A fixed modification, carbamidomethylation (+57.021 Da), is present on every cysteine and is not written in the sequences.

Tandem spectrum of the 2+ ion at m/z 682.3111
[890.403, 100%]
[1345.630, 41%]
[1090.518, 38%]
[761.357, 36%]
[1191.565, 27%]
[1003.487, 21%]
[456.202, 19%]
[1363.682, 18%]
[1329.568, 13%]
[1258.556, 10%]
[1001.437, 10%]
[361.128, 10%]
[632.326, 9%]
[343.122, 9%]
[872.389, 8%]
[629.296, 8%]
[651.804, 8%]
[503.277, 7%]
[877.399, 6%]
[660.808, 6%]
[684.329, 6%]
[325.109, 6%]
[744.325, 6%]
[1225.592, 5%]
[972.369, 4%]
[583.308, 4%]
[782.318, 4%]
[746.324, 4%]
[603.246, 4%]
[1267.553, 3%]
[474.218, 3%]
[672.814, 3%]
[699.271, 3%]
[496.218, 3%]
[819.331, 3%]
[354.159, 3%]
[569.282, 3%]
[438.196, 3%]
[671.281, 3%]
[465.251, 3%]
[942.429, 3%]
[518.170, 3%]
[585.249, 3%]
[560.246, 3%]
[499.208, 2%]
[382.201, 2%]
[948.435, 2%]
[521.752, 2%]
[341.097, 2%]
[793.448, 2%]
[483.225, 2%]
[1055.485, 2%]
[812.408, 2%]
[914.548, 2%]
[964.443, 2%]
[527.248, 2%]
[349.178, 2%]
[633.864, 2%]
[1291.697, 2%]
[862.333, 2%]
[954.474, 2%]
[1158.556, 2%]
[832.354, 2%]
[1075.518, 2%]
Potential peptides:
- [Carbamyl]-ETSIEEEELNK | leaning
Fragment matches: b3-H2O at 343.122 | b3 at 361.128 | b4-H2O at 456.202 | b4 at 474.218 | y4 at 503.277 | b5-H2O at 585.249 | y5 at 632.326 | y6 at 761.357 | y7-H2O at 872.389 | y7 at 890.403 | b8-H2O at 972.369 | y8 at 1003.487 | y9 at 1090.518 | y10 at 1191.565

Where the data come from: Derived from Periconia digitata. Protein cleavage by trypsin. MS used: timsTOF Pro.